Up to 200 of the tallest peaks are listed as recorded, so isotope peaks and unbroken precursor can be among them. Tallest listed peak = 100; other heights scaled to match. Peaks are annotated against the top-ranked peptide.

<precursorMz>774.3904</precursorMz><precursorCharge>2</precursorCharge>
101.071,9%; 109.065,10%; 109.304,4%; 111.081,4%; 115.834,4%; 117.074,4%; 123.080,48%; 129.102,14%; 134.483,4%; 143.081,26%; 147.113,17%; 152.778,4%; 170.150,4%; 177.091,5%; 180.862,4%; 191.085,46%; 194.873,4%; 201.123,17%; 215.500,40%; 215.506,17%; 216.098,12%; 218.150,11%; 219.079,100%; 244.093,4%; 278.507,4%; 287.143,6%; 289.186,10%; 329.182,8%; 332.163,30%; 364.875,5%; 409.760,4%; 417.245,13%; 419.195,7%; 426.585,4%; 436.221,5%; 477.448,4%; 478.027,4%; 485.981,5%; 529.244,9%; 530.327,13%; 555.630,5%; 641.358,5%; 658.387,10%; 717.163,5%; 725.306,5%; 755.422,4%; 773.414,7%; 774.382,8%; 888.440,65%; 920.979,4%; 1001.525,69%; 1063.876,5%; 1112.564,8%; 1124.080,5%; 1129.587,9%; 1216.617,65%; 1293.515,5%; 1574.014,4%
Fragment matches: 147.113 y1 +K, 218.150 y2 +A, 289.186 y3 +A, 417.245 y4 +Q, 530.327 y5 +L, 658.387 y6 +Q, 888.440 y8 +DD, 1001.525 y9 +L, 1129.587 y10 +Q, 1216.617 y11 +S, 219.079 b2 +SM, 332.163 b3 +I, 419.195 b4 +S, 129.102 y1-H2O, 201.123 y2-NH3, 641.358 y6-NH3, 1112.564 y10-NH3, 529.244 b5-H2O, 191.085 a2, 143.081 internal AA, 216.098 internal SQ, 244.093 internal DQ, 329.182 internal ISQ, 101.071 imm. Q
Hits:
#1 SMISQLDDQLQAAK [0.99]
Precursor error: +0.1 ppm
Matched intensity: 69%
Backbone bonds with an ion: 11 of 13
Protein match: Ferredoxin (slr0148, P74447)
Location: 164-177
Species: Synechocystis sp.
Order not fixed by the main ion series: S1-M2

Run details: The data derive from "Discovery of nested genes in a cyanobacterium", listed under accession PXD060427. The biological material was derived from Synechocystis sp. PCC 6803. The study combined ribosome profiling and deep proteomics to identify nested genes in the cyanobacterium Synechocystis sp. PCC 6803. FLAG-tagged proteins, including nested-gene products and their host-gene products, with sfGFP-FLAG as control, were expressed from a rhamnose-inducible plasmid and subjected to anti-FLAG co-immunoprecipitation in triplicate. Conditions of this sample: strain: PCC 6803; material: cells; genotype: wild type with plasmid pVZ322S expressing Chr1_116115-3xFLAG; treatment: bait: Chr1_116115-3xFLAG; time: 24 h after rhamnose induction; medium: CD medium (high-density cultivation); extract: anti-FLAG co-immunoprecipitation eluate. Digestion was done with trypsin. Source instrument: Q Exactive HF. Fragments with a clear isotope pattern were recalculated as singly charged ions.